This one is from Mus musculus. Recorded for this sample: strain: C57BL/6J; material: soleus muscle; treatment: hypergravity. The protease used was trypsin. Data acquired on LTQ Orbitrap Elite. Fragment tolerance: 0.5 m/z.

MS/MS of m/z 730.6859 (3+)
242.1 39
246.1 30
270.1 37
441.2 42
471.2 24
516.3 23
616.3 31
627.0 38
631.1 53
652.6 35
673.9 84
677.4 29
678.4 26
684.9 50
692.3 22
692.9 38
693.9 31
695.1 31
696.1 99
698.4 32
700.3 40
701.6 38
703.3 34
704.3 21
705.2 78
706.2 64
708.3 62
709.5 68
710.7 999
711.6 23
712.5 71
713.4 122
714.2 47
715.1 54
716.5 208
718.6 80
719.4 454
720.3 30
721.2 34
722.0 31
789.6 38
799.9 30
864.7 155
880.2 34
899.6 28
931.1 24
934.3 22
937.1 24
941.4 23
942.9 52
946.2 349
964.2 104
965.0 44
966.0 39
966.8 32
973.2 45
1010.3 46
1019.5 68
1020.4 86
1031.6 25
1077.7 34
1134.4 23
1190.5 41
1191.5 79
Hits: {"[+43.0058]-QKYEETHAELEASQKEAR": 0.70, "QK[+43.0058]YEETHAELEASQKEAR": 0.20}
Same sequence; the site is what is uncertain.
Fragment matches for the leading candidate: y16^2+ (946.2); y15^2+ (864.7); b16-H2O^2+ (964.2); y17^3+ (673.9); y12^2+ (684.9); b16^2+ (973.2); b5-H2O (703.3); b5 (721.2); y11^2+ (616.3); y2 (246.1); y14^2+ (799.9); y9 (1031.6); b7-H2O (941.4)